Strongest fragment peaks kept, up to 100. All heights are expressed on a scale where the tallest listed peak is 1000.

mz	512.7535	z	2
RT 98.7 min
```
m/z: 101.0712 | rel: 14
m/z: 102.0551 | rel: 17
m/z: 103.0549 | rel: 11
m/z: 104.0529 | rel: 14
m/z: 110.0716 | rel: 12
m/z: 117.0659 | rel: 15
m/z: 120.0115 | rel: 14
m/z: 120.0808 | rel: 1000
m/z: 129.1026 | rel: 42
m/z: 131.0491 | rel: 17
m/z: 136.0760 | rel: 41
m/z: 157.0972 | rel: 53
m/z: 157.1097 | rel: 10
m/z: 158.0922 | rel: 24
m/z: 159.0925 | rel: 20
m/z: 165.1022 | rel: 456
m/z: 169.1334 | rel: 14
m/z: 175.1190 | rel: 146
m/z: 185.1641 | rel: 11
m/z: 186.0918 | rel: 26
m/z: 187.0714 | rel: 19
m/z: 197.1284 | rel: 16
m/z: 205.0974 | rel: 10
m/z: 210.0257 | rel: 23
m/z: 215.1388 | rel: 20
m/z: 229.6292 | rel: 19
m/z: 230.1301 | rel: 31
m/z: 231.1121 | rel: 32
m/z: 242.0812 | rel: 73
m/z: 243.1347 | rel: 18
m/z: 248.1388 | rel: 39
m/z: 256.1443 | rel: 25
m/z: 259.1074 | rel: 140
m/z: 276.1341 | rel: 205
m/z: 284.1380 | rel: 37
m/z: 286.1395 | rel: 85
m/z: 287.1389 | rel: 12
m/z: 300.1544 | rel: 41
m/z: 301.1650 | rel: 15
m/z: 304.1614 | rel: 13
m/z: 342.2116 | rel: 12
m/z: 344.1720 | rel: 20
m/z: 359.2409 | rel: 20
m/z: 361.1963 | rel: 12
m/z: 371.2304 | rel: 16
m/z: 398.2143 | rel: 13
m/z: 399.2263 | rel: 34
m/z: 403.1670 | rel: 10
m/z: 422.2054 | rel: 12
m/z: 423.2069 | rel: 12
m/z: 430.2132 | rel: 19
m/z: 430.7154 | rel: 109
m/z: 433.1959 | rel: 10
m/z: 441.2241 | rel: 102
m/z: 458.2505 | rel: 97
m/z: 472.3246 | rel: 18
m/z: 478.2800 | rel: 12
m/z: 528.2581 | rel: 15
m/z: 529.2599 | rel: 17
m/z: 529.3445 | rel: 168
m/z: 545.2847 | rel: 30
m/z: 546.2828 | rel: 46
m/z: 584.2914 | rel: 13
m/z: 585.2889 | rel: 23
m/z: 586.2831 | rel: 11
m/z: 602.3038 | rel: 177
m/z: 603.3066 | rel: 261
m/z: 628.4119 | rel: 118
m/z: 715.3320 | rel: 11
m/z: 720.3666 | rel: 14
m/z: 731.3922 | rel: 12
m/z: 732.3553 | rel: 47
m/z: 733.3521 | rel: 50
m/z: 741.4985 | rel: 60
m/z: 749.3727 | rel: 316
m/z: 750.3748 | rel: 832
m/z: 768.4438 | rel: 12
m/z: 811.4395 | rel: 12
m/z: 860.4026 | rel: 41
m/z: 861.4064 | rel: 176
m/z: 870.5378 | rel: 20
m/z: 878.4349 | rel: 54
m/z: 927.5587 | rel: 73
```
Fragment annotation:
immonium Q: 101.0712
immonium F: 120.0808
y1-H2O: 157.1097
y1-NH3: 158.0922
immonium W: 159.0925
y1: 175.1190
internal FG: 205.0974
a2: 248.1388
internal PW-CO: 256.1443
b2-NH3: 259.1074
b2: 276.1341
internal PW: 284.1380
y2-NH3: 344.1720
y2: 361.1963
b3: 423.2069
y7-H2O^2: 430.2132
y3-NH3: 441.2241
y3: 458.2505
y4-NH3: 528.2581
y4: 545.2847
y5-H2O: 584.2914
y5: 602.3038
y6: 749.3727
y7-NH3: 860.4026
Interpretation: FQFGSPWR
Confidence in the match: 99%
Calculated mass: 1023.4926 Da; Mass error: -0.2 ppm; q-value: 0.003; Protein: Aldehyde dehydrogenase (DPMN_143499, A0A9D4GH85); Precursor neutral mass: 1023.492 Da; Peptide ends: one end was not made by the enzyme; Residues the ladder does not order: F1-Q2

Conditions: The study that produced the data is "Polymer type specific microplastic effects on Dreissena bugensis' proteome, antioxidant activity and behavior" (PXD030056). Derived from Dreissena rostriformis bugensis. Sample conditions: material: digestive gland. Enzyme used for proteolysis: trypsin. Spectra from Q Exactive HF-X.